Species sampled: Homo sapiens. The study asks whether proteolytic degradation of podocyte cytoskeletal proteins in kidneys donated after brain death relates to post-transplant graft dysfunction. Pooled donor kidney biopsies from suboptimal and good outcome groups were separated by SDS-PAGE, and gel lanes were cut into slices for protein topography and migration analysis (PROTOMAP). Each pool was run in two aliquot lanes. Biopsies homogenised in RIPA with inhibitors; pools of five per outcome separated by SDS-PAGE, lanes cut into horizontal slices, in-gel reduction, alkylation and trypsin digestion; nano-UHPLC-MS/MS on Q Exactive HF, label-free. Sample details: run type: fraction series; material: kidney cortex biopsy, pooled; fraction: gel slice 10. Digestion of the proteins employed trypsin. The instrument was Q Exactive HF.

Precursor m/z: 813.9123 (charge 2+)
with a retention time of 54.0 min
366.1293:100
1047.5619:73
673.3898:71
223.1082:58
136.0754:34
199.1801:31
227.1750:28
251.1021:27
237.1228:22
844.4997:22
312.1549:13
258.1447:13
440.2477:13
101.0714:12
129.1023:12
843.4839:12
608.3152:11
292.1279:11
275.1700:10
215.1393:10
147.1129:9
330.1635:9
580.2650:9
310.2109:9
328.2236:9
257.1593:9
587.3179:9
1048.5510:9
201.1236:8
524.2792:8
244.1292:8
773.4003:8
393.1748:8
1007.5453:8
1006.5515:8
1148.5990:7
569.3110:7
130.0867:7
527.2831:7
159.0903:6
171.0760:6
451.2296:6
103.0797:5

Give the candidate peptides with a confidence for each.
SYDLTPVDKFWQK
Estimated confidence: firm, 99%

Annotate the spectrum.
{"366.1293": "b3", "1047.5619": "y8", "223.1082": "a2", "136.0754": "Imm-Y", "251.1021": "b2", "312.1549": "internal PVD", "258.1447": "y2-NH3", "440.2477": "internal PVDK", "101.0714": "Imm-Q", "129.1023": "y1-H2O", "608.3152": "y4", "275.1700": "y2", "215.1393": "internal LT", "147.1129": "y1", "330.1635": "internal DLT", "580.2650": "b5", "257.1593": "y2-H2O", "587.3179": "internal PVDKF", "524.2792": "y8^2", "244.1292": "internal DK", "773.4003": "internal PVDKFW", "1148.5990": "y9", "130.0867": "y1-NH3", "159.0903": "Imm-W"}

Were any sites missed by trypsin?
The sequence shows 1: after K9.

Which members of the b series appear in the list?
b2, b3 and b5.